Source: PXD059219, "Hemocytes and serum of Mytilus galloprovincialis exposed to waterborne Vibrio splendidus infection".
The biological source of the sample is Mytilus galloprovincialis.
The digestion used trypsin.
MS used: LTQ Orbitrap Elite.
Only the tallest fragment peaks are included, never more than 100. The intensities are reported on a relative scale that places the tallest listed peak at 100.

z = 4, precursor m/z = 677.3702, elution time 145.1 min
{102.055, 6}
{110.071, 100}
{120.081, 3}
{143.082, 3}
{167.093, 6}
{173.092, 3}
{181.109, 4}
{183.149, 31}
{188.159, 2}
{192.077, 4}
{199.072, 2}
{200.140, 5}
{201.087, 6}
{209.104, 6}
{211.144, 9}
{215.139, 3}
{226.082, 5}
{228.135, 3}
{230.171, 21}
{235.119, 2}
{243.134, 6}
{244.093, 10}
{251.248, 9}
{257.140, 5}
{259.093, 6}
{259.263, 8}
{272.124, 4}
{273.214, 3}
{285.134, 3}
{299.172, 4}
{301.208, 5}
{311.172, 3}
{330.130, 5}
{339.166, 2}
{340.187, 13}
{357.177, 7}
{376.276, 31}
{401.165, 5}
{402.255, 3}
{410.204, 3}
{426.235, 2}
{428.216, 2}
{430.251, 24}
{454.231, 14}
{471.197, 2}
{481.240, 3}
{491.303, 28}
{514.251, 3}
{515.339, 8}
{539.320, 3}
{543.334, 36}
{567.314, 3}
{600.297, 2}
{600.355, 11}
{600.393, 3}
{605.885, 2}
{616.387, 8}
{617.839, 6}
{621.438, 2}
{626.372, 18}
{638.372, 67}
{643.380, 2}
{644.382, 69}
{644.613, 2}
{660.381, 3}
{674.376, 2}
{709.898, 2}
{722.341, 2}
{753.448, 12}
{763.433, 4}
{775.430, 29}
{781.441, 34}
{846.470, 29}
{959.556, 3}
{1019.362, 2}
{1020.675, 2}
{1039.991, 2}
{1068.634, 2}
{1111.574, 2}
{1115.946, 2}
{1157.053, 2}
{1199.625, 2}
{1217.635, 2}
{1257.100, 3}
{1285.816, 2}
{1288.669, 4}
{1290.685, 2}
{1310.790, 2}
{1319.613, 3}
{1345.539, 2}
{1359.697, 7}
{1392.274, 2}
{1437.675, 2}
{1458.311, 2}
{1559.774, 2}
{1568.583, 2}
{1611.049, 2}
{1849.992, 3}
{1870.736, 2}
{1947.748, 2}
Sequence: [TMT6plex]-AELTHPIENIAAEEIAHFDK[TMT6plex] (confidence 99%)
Matched intensity: 85% | Bonds covered: 15 of 19
What each peak is: 110.071 = imm(H); 644.382 = b4; 638.372 = y3; 543.334 = b3; 781.441 = b5; 376.276 = y1; 183.149 = PI-28 internal; 846.470 = y5; 775.430 = y4; 491.303 = y2; 430.251 = b2; 230.171 = whole tag; 626.372 = b4-18; 454.231 = PIEN internal; 340.187 = PIE internal; 753.448 = a5; 244.093 = EN internal; 211.144 = PI internal; 515.339 = a3; 616.387 = a4; 357.177 = IEN internal; 209.104 = AH internal; 201.087 = AE internal; 102.055 = imm(E); 617.839 = b9^2; 259.093 = EE internal; 243.134 = EL internal; 226.082 = EN-18 internal; 330.130 = AEE internal; 257.140 = HF-28 internal; 301.208 = b1; 401.165 = AAEE internal; 200.140 = NI-28 internal; 272.124 = AAE internal; 299.172 = NIA internal; 763.433 = b5-18; 1288.669 = y9; 181.109 = AH-28 internal; 143.082 = AA internal; 285.134 = HF internal; 120.081 = imm(F); 215.139 = LT internal; 567.314 = PIENI internal; 959.556 = y6; 173.092 = AE-28 internal; 273.214 = a1; 481.240 = ELTH internal; 402.255 = a2; 228.135 = NI internal; 428.216 = ENIA internal; 709.898 = b11^2; 1199.625 = y8-18; 235.119 = HP internal; 339.166 = IEN-18 internal; 1217.635 = y8; 471.197 = AHFD internal; 674.376 = b10^2